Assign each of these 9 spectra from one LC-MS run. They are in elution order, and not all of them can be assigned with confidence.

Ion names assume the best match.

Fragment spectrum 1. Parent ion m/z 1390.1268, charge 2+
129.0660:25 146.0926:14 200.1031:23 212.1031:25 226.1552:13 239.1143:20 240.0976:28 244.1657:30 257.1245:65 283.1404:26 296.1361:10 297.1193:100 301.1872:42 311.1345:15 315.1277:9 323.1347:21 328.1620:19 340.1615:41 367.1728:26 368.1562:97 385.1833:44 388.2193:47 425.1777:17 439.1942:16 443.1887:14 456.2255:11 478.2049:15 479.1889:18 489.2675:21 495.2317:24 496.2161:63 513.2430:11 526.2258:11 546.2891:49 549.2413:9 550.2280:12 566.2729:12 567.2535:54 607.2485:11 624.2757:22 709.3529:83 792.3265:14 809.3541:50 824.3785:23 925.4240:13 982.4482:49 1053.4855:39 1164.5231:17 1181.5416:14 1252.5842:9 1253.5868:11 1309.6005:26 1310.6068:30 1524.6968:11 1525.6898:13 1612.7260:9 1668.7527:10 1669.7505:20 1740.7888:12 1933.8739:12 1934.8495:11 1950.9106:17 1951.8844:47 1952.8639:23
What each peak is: 244.1657 is y2 +PK | 301.1872 is y3 +G | 388.2193 is y4 +S | 489.2675 is y5 +T | 546.2891 is y6 +G | 709.3529 is y7 +Y | 824.3785 is y8 +D | 925.4240 is y9 +T | 982.4482 is y10 +G | 1053.4855 is y11 +A | 1181.5416 is y12 +Q | 1252.5842 is y13 +A | 1309.6005 is y14 +G | 1524.6968 is y16 +SQ | 1668.7527 is y18 +GS | 257.1245 is b2 +QQ | 385.1833 is b4 +GA | 513.2430 is b5 +Q | 226.1552 is y2-H2O | 1164.5231 is y12-NH3 | 239.1143 is b2-H2O | 240.0976 is b2-NH3 | 296.1361 is b3-H2O | 297.1193 is b3-NH3 | 367.1728 is b4-H2O | 368.1562 is b4-NH3 | 495.2317 is b5-H2O | 496.2161 is b5-NH3 | 566.2729 is b6-H2O | 567.2535 is b6-NH3 | 624.2757 is b7-NH3 | 809.3541 is b9-H2O | 129.0660 is GA internal | 200.1031 is AQ internal | 212.1031 is PN internal | 283.1404 is PNA internal | 315.1277 is AGAD internal | 328.1620 is GAQA internal | 340.1615 is PNAG internal | 1253.5868 is y13 13C | 1310.6068 is y14 13C | 1525.6898 is y16 13C | 1669.7505 is y18 13C
Match: QQGAQAGADPNAGSSQGAQAGTDYGTSGPK picked at isotope +2 70%; else QQGAQAGADPNAGSSQ[Deamidated]GAQAGTDYGTSGPK picked at isotope +1 25%; else QQGAQAGADPN[Deamidated]AGSSQGAQAGTDYGTSGPK picked at isotope +1 5%
Either deamidation, or the instrument picked a heavier isotope.
Precursor neutral mass: 2778.239 Da (M+2 peak)

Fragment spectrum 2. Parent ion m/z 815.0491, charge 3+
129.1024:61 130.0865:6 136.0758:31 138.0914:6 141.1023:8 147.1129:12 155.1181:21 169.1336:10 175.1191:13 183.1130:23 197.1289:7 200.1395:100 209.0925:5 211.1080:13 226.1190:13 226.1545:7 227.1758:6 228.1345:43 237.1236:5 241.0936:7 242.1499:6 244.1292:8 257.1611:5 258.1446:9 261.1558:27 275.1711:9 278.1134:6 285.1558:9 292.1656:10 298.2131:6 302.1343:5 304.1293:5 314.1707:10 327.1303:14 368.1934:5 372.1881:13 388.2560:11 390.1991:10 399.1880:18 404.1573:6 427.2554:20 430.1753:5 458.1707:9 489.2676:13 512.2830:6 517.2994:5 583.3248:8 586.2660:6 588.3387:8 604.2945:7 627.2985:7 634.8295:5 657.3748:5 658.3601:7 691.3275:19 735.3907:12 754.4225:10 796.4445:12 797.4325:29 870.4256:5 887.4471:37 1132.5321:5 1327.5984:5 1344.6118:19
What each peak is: 147.1129 is y1 +K | 261.1558 is y2 +N | 390.1991 is y3 +E | 489.2676 is y4 +V | 604.2945 is y5 +D | 691.3275 is y6 +S | 887.4471 is y8 +PV | 1132.5321 is y10 +NM | 1344.6118 is y12 +PD | 228.1345 is b2 +NL | 285.1558 is b3 +G | 129.1024 is y1-H2O | 130.0865 is y1-NH3 | 244.1292 is y2-NH3 | 372.1881 is y3-H2O | 870.4256 is y8-NH3 | 211.1080 is b2-NH3 | 368.1934 is b4-H2O | 200.1395 is a2 | 257.1611 is a3 | 169.1336 is PV-CO internal | 197.1289 is PV internal | 226.1545 is KP internal | 278.1134 is YN internal | 292.1656 is YK internal | 302.1343 is VSD internal | 327.1303 is PDN internal | 399.1880 is PVSD internal | 458.1707 is PDNM internal | 627.2985 is PVSDVE internal | 136.0758 is imm. Y
Match: NLGTYNGSYKPDNMPVSDVENK picked at isotope +1 95%
Modifications: none | Precursor neutral mass: 2442.125 Da (M+1 peak) | Residues whose order the peaks leave open: N1-L2, T4-K10, P11-D12, N13-M14, P15-V16

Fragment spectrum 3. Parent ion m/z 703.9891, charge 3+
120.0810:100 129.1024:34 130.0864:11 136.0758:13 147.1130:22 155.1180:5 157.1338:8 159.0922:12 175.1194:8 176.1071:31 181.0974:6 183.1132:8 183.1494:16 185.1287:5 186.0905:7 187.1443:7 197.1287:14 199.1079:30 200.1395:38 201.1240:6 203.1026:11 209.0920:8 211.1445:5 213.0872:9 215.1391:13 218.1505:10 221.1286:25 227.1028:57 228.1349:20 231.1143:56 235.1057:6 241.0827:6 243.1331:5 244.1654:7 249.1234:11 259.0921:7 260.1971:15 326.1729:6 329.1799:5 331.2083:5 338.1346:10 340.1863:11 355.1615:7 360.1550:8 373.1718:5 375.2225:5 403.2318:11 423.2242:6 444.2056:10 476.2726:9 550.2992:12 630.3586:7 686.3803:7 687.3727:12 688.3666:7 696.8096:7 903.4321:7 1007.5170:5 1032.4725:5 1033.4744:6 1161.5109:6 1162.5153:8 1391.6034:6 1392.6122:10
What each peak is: 147.1130 is y1 +K | 218.1505 is y2 +A | 403.2318 is y4 +GQ | 550.2992 is y5 +F | 903.4321 is y8 +SEH | 1032.4725 is y9 +E | 1161.5109 is y10 +E | 1391.6034 is y12 +TE | 249.1234 is b2 +FT | 129.1024 is y1-H2O | 130.0864 is y1-NH3 | 200.1395 is y2-H2O | 201.1240 is y2-NH3 | 329.1799 is y3-NH3 | 231.1143 is b2-H2O | 360.1550 is b3-H2O | 221.1286 is a2 | 340.1863 is PEI internal | 120.0810 is imm. F | 1033.4744 is y9 13C | 1162.5153 is y10 13C | 1392.6122 is y12 13C
Match: FTEPEITEEESEHFGQAK picked at isotope +2 99%
Modifications: none | Precursor neutral mass: 2108.945 Da (M+2 peak) | Residues whose order the peaks leave open: F1-T2, E3-I6, T7-E8, S11-H13, G15-Q16

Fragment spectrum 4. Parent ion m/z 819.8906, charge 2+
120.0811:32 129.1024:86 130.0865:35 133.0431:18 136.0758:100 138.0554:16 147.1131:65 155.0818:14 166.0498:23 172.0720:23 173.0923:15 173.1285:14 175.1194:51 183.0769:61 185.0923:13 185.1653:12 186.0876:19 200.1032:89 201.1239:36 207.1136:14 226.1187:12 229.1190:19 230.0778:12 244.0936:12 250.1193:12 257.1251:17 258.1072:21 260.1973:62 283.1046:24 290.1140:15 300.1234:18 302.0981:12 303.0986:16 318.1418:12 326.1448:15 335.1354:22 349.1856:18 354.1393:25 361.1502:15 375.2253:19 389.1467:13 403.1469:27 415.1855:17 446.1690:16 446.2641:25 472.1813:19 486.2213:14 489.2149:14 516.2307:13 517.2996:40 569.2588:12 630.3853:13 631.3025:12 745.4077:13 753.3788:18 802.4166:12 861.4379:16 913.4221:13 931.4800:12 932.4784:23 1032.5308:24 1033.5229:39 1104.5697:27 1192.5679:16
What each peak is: 147.1131 is y1 +K | 260.1973 is y2 +I | 375.2253 is y3 +D | 446.2641 is y4 +A | 517.2996 is y5 +A | 630.3853 is y6 +I | 745.4077 is y7 +D | 931.4800 is y9 +AD | 1032.5308 is y10 +T | 200.1032 is b2 +AQ | 257.1251 is b3 +G | 129.1024 is y1-H2O | 130.0865 is y1-NH3 | 183.0769 is b2-NH3 | 354.1393 is b4-H2O | 258.1072 is AAD internal | 302.0981 is ADD internal | 403.1469 is TADD internal | 415.1855 is ADDI internal | 136.0758 is imm. Y | 932.4784 is y9 13C
Match: AQGN[Deamidated]YATADDIAADIK picked at isotope +1 85%
Modifications: deamidation on N4 | Precursor neutral mass: 1637.767 Da (M+1 peak) | Residues whose order the peaks leave open: A1-Q2, N4-A6, A8-D9

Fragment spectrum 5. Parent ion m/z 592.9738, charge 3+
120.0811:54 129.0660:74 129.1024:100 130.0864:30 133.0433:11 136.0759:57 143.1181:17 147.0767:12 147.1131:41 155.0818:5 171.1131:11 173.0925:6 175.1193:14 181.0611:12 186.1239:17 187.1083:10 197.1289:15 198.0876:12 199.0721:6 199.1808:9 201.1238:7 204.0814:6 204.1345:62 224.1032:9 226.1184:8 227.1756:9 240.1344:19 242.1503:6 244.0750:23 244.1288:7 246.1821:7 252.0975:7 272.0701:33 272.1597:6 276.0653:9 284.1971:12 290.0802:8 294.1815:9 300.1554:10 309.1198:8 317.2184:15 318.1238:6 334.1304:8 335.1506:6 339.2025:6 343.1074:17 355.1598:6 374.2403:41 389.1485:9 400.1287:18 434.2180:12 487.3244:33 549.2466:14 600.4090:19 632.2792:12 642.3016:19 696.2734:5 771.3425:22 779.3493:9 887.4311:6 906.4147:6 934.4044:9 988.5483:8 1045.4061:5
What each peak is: 147.1131 is y1 +K | 204.1345 is y2 +G | 317.2184 is y3 +L | 374.2403 is y4 +G | 487.3244 is y5 +L | 600.4090 is y6 +I | 988.5483 is y9 +DC[Carbamidomethyl]I | 290.0802 is b2 +EC[Carbamidomethyl] | 129.1024 is y1-H2O | 130.0864 is y1-NH3 | 186.1239 is y2-H2O | 187.1083 is y2-NH3 | 272.0701 is b2-H2O | 343.1074 is b3-H2O | 400.1287 is b4-H2O | 771.3425 is b7-NH3 | 1045.4061 is b9-H2O | 242.1503 is AGL internal | 284.1971 is ILG internal | 300.1554 is GLE internal | 389.1485 is DC[Carbamidomethyl]I internal | 133.0433 is imm. C(cam)
Match: EC[Carbamidomethyl]AGLEKDC[Carbamidomethyl]IILGLGK picked at isotope +1 99%
Modifications: carbamidomethylation on C2 and carbamidomethylation on C9 | Precursor neutral mass: 1775.900 Da (M+1 peak) | Residues whose order the peaks leave open: E1-C2, A3-K7, D8-I10

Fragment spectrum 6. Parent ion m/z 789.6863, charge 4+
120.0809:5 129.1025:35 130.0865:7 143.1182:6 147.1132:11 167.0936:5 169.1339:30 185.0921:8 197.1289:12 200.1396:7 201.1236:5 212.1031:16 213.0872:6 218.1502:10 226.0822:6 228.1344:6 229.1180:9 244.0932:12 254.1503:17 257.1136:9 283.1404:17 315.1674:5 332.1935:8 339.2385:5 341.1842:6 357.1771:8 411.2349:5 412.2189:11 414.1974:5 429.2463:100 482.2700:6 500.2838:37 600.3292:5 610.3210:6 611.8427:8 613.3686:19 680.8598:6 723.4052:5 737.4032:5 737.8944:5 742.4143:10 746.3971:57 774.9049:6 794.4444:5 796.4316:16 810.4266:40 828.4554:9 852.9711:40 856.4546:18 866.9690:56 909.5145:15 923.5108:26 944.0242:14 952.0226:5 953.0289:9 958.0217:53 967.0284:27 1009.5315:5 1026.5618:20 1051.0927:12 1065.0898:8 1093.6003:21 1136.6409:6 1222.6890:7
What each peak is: 147.1132 is y1 +K | 218.1502 is y2 +A | 332.1935 is y3 +N | 429.2463 is y4 +P | 500.2838 is y5 +A | 613.3686 is y6 +L | 742.4143 is y7 +E | 856.4546 is y8 +N | 1026.5618 is y10 +GL | 1222.6890 is y12 +PV | 611.8427 is y12²⁺ | 600.3292 is b5 | 746.3971 is b13²⁺ | 774.9049 is b14²⁺ +G | 810.4266 is b15²⁺ +A | 866.9690 is b16²⁺ +I | 923.5108 is b17²⁺ +L | 967.0284 is b18²⁺ +S | 1065.0898 is b20²⁺ +PV | 1093.6003 is b21²⁺ +G | 129.1025 is y1-H2O | 130.0865 is y1-NH3 | 200.1396 is y2-H2O | 201.1236 is y2-NH3 | 315.1674 is y3-NH3 | 411.2349 is y4-H2O | 412.2189 is y4-NH3 | 1009.5315 is y10-NH3 | 958.0217 is b18-H2O²⁺ | 169.1339 is PV-CO internal | 185.0921 is PS internal | 197.1289 is PV internal | 212.1031 is PN internal | 226.0822 is NE-H2O internal | 228.1344 is LN internal | 229.1180 is ID internal | 244.0932 is NE internal | 254.1503 is PVG internal | 283.1404 is PGQ internal | 341.1842 is SPVG internal | 357.1771 is QID internal | 414.1974 is QIDG internal | 610.3210 is PVGLNE internal
Match: MKPSRPGQRPQIDGAILSPVGLNELAPNAK picked at isotope +1 99%
Modifications: none | Precursor neutral mass: 3154.716 Da (M+1 peak) | Residues whose order the peaks leave open: M1-R5, P6-D13, P19-V20

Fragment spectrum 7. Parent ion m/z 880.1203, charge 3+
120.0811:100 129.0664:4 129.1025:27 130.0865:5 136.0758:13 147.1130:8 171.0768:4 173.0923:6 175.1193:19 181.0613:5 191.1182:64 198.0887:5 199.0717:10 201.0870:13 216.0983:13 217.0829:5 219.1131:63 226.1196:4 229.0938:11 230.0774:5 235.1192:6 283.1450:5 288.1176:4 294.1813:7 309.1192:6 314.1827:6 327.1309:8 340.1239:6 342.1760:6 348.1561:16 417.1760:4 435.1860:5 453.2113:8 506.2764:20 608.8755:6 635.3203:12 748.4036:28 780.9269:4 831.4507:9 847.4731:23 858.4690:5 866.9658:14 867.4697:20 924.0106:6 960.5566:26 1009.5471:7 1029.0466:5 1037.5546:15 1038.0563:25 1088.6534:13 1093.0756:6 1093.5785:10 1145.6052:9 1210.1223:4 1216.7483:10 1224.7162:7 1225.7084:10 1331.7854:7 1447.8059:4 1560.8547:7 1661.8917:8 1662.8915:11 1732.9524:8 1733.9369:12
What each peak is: 175.1193 is y1 +R | 506.2764 is y4 +SLM | 635.3203 is y5 +E | 748.4036 is y6 +L | 847.4731 is y7 +V | 960.5566 is y8 +L | 1088.6534 is y9 +K | 1216.7483 is y10 +K | 608.8755 is y10²⁺ | 1331.7854 is y11 +D | 1560.8547 is y13 +ND | 780.9269 is y13²⁺ | 1661.8917 is y14 +T | 831.4507 is y14²⁺ | 866.9658 is y15²⁺ +A | 1037.5546 is y19²⁺ | 219.1131 is b2 +FA | 348.1561 is b3 +E | 435.1860 is b4 +S | 1029.0466 is y19-NH3²⁺ | 1093.0756 is y20-NH3²⁺ | 417.1760 is b4-H2O | 191.1182 is a2 | 173.0923 is AT internal | 198.0887 is SQ-H2O internal | 199.0717 is ES-H2O internal | 201.0870 is AE internal | 216.0983 is SQ internal | 217.0829 is ES internal | 229.0938 is GGN internal | 230.0774 is ND internal | 288.1176 is AES internal | 342.1760 is GGNI internal | 120.0811 is imm. F | 867.4697 is y15²⁺ 13C | 1038.0563 is y19²⁺ 13C | 1093.5785 is y20-NH3²⁺ 13C | 1662.8915 is y14 13C
Match: FAESQGGNIATNDDKKLVLESLMR picked at isotope +2 95%
Modifications: none | Precursor neutral mass: 2637.339 Da (M+2 peak) | Residues whose order the peaks leave open: F1-A2, G6-I9, N12-D13, S21-M23

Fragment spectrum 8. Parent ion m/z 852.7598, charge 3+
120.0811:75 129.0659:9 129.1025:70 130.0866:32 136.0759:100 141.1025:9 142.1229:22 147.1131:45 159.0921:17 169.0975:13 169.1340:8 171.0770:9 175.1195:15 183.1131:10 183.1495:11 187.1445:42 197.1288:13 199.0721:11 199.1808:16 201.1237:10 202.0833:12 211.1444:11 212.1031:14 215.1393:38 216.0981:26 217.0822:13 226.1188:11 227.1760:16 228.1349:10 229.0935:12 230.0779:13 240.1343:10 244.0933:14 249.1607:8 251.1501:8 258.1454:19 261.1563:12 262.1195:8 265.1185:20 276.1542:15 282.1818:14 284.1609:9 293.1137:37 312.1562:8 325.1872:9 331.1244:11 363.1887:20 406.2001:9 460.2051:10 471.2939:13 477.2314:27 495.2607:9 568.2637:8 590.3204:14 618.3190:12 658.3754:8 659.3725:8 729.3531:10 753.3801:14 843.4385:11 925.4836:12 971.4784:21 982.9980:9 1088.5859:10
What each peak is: 147.1131 is y1 +K | 276.1542 is y2 +E | 363.1887 is y3 +S | 477.2314 is y4 +N | 590.3204 is y5 +I | 753.3801 is y6 +Y | 925.4836 is y15²⁺ | 982.9980 is y16²⁺ +D | 215.1393 is b2 +IT | 129.1025 is y1-H2O | 130.0866 is y1-NH3 | 258.1454 is y2-H2O | 460.2051 is y4-NH3 | 843.4385 is y14-NH3²⁺ | 197.1288 is b2-H2O | 312.1562 is b3-H2O | 187.1445 is a2 | 199.0721 is TD-H2O internal | 199.1808 is LL-CO internal | 202.0833 is NS internal | 212.1031 is PN internal | 217.0822 is TD internal | 227.1760 is LL internal | 228.1349 is NL internal | 229.0935 is NN internal | 230.0779 is DN internal | 262.1195 is NF internal | 325.1872 is PNL internal | 331.1244 is TDN internal | 120.0811 is imm. F | 136.0759 is imm. Y
Match: ITDNFDFNNQRPNLLYINSEK picked at isotope +1 90%
Modifications: none | Precursor neutral mass: 2555.258 Da (M+1 peak) | Residues whose order the peaks leave open: I1-T2, D3-F5, F7-L15

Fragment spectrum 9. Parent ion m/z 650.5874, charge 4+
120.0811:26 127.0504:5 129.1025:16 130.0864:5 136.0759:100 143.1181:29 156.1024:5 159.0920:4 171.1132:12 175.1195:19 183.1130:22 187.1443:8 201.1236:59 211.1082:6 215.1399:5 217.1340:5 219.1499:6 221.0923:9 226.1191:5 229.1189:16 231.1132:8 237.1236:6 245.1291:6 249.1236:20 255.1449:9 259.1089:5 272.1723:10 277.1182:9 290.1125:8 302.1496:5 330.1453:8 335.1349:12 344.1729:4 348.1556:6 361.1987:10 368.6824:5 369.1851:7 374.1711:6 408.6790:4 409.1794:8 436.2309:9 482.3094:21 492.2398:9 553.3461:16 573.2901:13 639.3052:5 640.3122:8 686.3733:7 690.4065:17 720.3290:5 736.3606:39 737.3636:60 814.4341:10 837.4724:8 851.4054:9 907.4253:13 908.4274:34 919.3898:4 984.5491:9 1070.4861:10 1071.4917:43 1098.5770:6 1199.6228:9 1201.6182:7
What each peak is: 175.1195 is y1 +R | 272.1723 is y2 +P | 482.3094 is y4 +PI | 553.3461 is y5 +A | 690.4065 is y6 +H | 837.4724 is y7 +F | 1201.6182 is y10 +SNY | 171.1132 is b2 +GI | 255.1449 is y2-NH3 | 143.1181 is a2 | 120.0811 is imm. F | 136.0759 is imm. Y
Match: GIVFNKDGSITTYSNYFHAPIPR picked at isotope +2 90%
Modifications: none | Precursor neutral mass: 2598.320 Da (M+2 peak) | Residues whose order the peaks leave open: G1-I2, V3-Y13, S14-Y16, P20-I21

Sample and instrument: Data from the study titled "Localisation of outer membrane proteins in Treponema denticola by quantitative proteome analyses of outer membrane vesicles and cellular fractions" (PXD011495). The analysed material came from Treponema denticola ATCC 35405. SDS-PAGE for 6 min, in-gel trypsin digestion, Orbitrap (Q Exactive) LC-MS/MS, label-free quantification with MaxQuant. Conditions of this sample: strain: ATCC 35405. Protein cleavage by trypsin. Instrument: Q Exactive, HCD.